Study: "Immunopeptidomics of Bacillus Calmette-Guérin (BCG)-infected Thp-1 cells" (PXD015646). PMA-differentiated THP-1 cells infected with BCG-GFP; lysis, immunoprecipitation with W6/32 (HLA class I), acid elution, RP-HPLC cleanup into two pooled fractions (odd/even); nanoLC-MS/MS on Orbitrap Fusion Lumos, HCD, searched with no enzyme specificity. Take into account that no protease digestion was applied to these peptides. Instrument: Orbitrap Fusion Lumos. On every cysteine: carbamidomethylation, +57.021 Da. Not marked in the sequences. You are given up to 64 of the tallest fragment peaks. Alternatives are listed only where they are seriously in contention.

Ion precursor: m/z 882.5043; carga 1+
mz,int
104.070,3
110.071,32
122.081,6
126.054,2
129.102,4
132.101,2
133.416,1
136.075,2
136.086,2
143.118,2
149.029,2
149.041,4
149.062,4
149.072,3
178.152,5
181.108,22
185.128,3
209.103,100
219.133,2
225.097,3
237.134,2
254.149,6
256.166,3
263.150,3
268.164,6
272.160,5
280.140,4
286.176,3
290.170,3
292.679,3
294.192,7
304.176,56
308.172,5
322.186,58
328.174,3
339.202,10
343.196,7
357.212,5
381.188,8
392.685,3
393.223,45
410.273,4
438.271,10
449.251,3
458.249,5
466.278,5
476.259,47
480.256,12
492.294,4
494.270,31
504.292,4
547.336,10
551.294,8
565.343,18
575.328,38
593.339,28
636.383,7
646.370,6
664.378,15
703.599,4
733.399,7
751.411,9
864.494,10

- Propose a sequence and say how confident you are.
  HAIATVASL 0.99

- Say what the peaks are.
  b2 = 209.103, b3 = 322.186, b5-H2O = 476.259, b4 = 393.223, b6-H2O = 575.328, immonium H = 110.071, b5 = 494.270, b6 = 593.339, a2 = 181.108, a6 = 565.343, b7 = 664.378, precursor-H2O = 864.494, b8 = 751.411, a7 = 636.383, a3 = 294.192, internal ATVA = 343.196, b8-H2O = 733.399, b7-H2O = 646.370, internal IAT-H2O = 268.164, a5 = 466.278, internal AIAT = 357.212, y3-H2O = 272.160, internal AI = 185.128, internal IAT = 286.176, y3 = 290.170, internal AIA = 256.166, y2 = 219.133, y1 = 132.101

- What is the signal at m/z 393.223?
  The ion b4 gives the peak at m/z 393.223; it corresponds to the first 4 residues (HAIA), charge 1+.

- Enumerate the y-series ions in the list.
  y1, y2 and y3.

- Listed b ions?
  b2, b3, b4, b5, b6, b7 and b8.

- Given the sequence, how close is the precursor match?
  By calculation the m/z is 882.5043, which means an error of 0.0 ppm.